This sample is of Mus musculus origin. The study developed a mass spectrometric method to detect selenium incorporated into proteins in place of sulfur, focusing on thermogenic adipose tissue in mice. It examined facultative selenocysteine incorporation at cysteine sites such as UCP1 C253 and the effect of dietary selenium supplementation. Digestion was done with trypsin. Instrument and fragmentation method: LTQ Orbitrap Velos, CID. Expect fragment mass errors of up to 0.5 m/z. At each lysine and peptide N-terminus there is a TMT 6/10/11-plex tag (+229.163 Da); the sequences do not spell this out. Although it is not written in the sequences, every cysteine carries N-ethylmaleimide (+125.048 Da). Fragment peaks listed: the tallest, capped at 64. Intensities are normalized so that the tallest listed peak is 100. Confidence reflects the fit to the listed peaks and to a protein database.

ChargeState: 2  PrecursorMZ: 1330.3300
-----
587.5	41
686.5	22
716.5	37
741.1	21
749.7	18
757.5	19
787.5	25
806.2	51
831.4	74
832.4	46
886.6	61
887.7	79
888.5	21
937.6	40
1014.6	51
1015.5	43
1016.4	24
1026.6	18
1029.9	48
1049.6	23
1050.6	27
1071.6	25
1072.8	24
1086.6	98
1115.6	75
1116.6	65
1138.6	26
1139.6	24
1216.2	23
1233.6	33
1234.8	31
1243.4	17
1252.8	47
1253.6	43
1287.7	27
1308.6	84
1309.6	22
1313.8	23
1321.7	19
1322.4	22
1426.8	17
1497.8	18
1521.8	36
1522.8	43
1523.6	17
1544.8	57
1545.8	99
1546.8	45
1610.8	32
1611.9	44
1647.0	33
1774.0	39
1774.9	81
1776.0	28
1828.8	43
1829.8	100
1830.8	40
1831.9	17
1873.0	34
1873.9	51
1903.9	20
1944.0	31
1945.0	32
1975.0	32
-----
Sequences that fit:
1. KVAEQTPLTALYVANLIK	99%
Calculated monoisotopic mass: 2658.6293 Da | Error: +6.1 ppm | Matched intensity: 37% | From protein: Aldehyde dehydrogenase, mitochondrial (Aldh2, P47738) | Species: Mus musculus | Precursor neutral mass: 2658.645 Da | Specificity: one end was not made by the enzyme | Order taken from the database: P7-T9, Y12-V13, L16-K18
Peak assignments:
- 716.5: y4
- 787.5: y5
- 1049.6: y7
- 1233.6: y9
- 1544.8: y12
- 1774.0: y14
- 587.5: b1
- 686.5: b2
- 757.5: b3
- 1014.6: b5
- 1115.6: b6
- 1426.8: b9
- 1497.8: b10
- 749.7: b10++
- 1610.8: b11
- 806.2: b11++
- 1873.0: b13
- 1944.0: b14
- 1029.9: b15++
- 886.6: y6 or b4
- 887.7: y14++ or b12++
- 1116.6: b6 M+1
- 1234.8: y9 M+1
- 1945.0: b14 M+1